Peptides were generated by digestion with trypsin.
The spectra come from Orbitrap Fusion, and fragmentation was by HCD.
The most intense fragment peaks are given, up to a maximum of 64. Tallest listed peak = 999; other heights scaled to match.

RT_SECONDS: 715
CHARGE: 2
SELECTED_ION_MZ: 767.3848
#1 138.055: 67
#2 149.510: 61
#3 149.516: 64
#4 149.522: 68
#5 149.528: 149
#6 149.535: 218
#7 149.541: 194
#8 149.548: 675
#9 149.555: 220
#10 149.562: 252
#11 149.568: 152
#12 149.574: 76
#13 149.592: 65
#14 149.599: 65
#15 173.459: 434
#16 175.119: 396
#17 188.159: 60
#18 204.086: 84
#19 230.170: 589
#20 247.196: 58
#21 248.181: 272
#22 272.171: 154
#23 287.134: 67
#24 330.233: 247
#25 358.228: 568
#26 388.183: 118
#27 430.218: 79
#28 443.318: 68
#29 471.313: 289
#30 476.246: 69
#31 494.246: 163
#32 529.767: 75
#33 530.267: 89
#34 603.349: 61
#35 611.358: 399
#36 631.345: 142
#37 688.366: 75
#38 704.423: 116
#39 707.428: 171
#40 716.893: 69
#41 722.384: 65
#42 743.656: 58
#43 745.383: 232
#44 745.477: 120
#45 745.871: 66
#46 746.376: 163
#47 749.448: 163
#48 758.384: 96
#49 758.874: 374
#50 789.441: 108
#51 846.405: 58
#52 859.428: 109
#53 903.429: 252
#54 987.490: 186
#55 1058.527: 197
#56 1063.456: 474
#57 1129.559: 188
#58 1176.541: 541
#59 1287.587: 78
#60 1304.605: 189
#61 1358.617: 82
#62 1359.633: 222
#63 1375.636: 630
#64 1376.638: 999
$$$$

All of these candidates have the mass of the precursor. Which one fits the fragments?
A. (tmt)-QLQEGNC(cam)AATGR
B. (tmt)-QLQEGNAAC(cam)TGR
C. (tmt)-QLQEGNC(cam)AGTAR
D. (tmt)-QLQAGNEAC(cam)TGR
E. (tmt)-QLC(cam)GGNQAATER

Option E: (tmt)-QLC(cam)GGNQAATER. Totals of matched b and y ions: 6 for A, 6 for B, 6 for C, 6 for D and 15 for E.

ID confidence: very strong, 99%
Peaks accounted for:
175.119: y1
230.170: intact tag
287.134: y2-NH3
330.233: a1
358.228: b1
388.183: y3-NH3
443.318: a2
471.313: b2
476.246: y4
603.349: a3
631.345: b3
688.366: b4
745.383: b5
758.384: p-H2O++
758.874: p-NH3++
846.405: y8
859.428: b6
903.429: y9
987.490: b7
1058.527: b8
1063.456: y10
1129.559: b9
1176.541: y11